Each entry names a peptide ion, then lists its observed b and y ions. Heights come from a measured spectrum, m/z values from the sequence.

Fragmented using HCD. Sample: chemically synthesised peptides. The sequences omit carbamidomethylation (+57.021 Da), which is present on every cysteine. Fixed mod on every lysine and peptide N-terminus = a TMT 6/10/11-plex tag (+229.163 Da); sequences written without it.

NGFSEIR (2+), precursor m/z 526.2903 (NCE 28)
175.119	220	y1
288.203	999	y2
344.213	40	b1
401.235	10	b2
504.278	20	y4
548.303	50	b3
635.335	40	b4
708.367	20	y6
764.378	450	b5
877.462	60	b6

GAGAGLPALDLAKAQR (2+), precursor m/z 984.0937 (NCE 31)
175.119	130	y1
287.192	100	b1
303.178	40	y2
358.229	150	b2
374.215	60	y3
415.250	130	b3
486.287	230	b4
543.309	410	b5
656.393	999	b6
712.943	10	y11²⁺
731.473	30	y4
741.454	40	y12²⁺
753.446	20	b7
776.972	10	y13²⁺
797.490	60	b13²⁺
802.510	50	y5
805.483	40	y14²⁺
824.483	60	b8
833.009	20	b14²⁺
841.002	40	y15²⁺
897.038	80	b15²⁺
915.594	659	y6
937.567	50	b9
1030.621	70	y7
1052.594	340	b10
1143.705	30	y8
1165.678	20	b11
1214.742	30	y9
1236.715	10	b12
1311.795	410	y10
1424.879	20	y11
1481.900	50	y12
1609.959	20	y14

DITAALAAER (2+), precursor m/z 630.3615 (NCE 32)
175.119	38	y1
304.162	2	y2
315.682	1	y6²⁺
345.197	26	b1
351.201	7	y7²⁺
375.199	2	y3
446.236	3	y4
458.281	10	b2
559.329	10	b3
630.357	999	y6
701.403	39	b5
802.442	17	y8
814.487	19	b6
885.524	17	b7
915.526	19	y9
956.561	11	b8
1085.604	11	b9

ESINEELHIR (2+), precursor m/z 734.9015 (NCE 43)
175.119	809	y1
288.203	190	y2
359.213	480	b1
425.262	230	y3
446.245	480	b2
538.346	350	y4
559.329	220	b3
667.389	200	y5
673.372	360	b4
796.431	80	y6
802.414	430	b5
910.474	110	y7
931.457	999	b6
1044.541	390	b7
1110.590	220	y9
1294.684	60	b9